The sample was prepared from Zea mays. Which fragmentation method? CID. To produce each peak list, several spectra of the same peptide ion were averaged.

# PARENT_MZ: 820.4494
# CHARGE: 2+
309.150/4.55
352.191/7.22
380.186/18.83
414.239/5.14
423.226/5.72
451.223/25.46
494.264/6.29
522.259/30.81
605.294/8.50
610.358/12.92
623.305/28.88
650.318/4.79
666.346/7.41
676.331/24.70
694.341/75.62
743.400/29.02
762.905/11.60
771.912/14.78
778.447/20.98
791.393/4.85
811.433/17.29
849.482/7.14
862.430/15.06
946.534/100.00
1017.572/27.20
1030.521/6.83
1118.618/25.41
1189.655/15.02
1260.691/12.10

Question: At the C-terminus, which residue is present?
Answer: That is proline (P).

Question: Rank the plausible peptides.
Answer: PGPGAAATAPAPAPVAARP
Confidence: near certain

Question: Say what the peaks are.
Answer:
| m/z | ion |
|---|---|
| 309.150 | b4 |
| 352.191 | a5 |
| 380.186 | b5 |
| 414.239 | y4 |
| 423.226 | a6 |
| 451.223 | b6 |
| 494.264 | a7 |
| 522.259 | b7 |
| 605.294 | b8-H2O |
| 610.358 | y6 |
| 623.305 | b8 |
| 666.346 | a9 |
| 676.331 | b9-H2O |
| 694.341 | b9 |
| 743.400 | y17 2+ |
| 762.905 | b18 2+ |
| 771.912 | y18 2+ |
| 778.447 | y8 |
| 791.393 | b10 |
| 811.433 | precursor-H2O 2+ |
| 849.482 | y9 |
| 862.430 | b11 |
| 946.534 | y10 |
| 1017.572 | y11 |
| 1030.521 | b13 |
| 1118.618 | y12 |
| 1189.655 | y13 |
| 1260.691 | y14 |

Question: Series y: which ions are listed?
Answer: y4, y6, y8, y9, y10, y11, y12, y13, y14, y17 and y18.

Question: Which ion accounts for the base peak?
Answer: Ion y10 is the peak at m/z 946.534: the last 10 residues (PAPAPVAARP), charge 1+.